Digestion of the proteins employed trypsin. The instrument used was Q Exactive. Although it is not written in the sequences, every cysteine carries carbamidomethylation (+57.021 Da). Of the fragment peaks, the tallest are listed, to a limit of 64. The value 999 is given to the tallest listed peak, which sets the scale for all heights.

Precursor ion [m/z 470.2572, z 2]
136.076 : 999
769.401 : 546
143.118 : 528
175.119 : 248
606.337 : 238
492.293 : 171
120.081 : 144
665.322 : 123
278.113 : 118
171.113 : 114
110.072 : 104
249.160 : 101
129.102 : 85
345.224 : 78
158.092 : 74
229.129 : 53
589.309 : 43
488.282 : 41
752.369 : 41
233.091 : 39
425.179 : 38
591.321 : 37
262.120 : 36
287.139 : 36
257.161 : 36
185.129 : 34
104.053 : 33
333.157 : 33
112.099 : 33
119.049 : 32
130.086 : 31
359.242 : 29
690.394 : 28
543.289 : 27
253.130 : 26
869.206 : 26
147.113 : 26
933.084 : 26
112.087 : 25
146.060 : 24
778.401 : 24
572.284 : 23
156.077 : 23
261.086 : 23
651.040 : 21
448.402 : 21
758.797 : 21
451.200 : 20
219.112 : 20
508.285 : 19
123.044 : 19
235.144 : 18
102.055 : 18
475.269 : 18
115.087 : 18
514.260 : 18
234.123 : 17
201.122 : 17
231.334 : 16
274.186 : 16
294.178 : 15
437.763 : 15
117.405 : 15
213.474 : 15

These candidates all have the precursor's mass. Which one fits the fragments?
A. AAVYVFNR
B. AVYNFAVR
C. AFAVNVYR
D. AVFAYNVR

Answer: B
Compare the matched b and y ions: 1 for A, 7 for B, 2 for C and 4 for D.

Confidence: 99%
Annotation:
imm R-NH3: 112.09
imm F: 120.08
imm Y: 136.08
a2: 143.12
y1-NH3: 158.09
b2: 171.11
y1: 175.12
int(FA): 219.11
int(NF-CO): 234.12
y2-NH3: 257.16
int(NF): 262.12
y2: 274.19
int(YN): 278.11
int(NFA): 333.16
y3: 345.22
y4-NH3: 475.27
y4: 492.29
y5-NH3: 589.31
y5: 606.34
y6-NH3: 752.37
y6: 769.40